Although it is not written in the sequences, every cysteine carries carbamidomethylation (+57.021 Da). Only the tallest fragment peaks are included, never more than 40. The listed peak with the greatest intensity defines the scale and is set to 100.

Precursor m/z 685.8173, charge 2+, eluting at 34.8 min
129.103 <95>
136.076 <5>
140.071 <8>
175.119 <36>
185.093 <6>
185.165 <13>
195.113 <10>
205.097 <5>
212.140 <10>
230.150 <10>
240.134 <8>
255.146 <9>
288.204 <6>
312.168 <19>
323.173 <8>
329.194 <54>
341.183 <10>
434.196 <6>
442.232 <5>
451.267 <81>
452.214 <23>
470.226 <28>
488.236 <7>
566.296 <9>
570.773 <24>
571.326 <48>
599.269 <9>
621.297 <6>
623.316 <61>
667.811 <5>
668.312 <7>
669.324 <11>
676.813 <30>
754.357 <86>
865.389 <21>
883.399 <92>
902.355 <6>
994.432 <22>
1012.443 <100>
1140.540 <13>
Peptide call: ETKEEMGDYIR [99%]
Modified residues: none | Chemical formula: C57H91N15O22S | Calculated monoisotopic mass: 1369.6184 Da | Explained intensity: 66% | Bond coverage: 10 of 10 | Protein's organism: Homo sapiens
Peak labels: {"175.119": "y1", "288.204": "y2", "451.267": "y3", "566.296": "y4", "623.316": "y5", "754.357": "y6", "883.399": "y7", "1012.443": "y8", "1140.540": "y9", "570.773": "y9^2+", "621.297": "y10^2+", "488.236": "b4", "865.389": "y7-H2O", "994.432": "y8-H2O", "341.183": "b3-H2O", "470.226": "b4-H2O", "599.269": "b5-H2O", "902.355": "b8-H2O", "676.813": "precursor-H2O^2+", "212.140": "int TK-H2O", "230.150": "int TK", "136.076": "Imm-Y"}

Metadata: The specimen is from Homo sapiens. Dissociation method: HCD.